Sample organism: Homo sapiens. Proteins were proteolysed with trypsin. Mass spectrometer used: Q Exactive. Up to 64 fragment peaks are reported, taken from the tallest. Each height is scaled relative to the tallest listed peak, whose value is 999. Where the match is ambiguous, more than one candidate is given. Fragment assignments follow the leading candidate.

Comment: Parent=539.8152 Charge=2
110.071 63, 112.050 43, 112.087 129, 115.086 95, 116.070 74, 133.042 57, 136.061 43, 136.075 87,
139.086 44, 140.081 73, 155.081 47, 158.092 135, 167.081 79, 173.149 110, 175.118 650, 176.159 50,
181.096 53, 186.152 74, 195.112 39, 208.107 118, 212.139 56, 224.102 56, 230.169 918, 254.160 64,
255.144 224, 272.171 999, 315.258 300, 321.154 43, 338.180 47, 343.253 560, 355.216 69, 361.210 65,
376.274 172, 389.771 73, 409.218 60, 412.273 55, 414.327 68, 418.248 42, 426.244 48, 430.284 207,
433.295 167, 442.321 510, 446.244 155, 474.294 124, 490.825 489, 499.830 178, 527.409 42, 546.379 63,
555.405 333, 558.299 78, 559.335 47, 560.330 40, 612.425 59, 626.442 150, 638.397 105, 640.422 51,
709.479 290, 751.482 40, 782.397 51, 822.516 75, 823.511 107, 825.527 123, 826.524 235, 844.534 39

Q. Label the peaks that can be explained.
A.
112.087 → immonium R-17
158.092 → y1-17
175.118 → y1
230.169 → tag ion
254.160 → y2-18
255.144 → y2-17
272.171 → y2
315.258 → a1
343.253 → b1
414.327 → a2
426.244 → y4-98
442.321 → b2
490.825 → parent-98^2+
527.409 → a3
555.405 → b3
626.442 → b4
638.397 → y6-98
709.479 → b5-98

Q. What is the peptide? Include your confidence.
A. [+229.1629]-IVLAT[+79.9663]PR
Probability: 99%
Competing matches: none

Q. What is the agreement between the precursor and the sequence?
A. Expected m/z 539.8148; deviation +0.8 ppm.

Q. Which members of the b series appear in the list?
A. b1, b2, b3 and b4.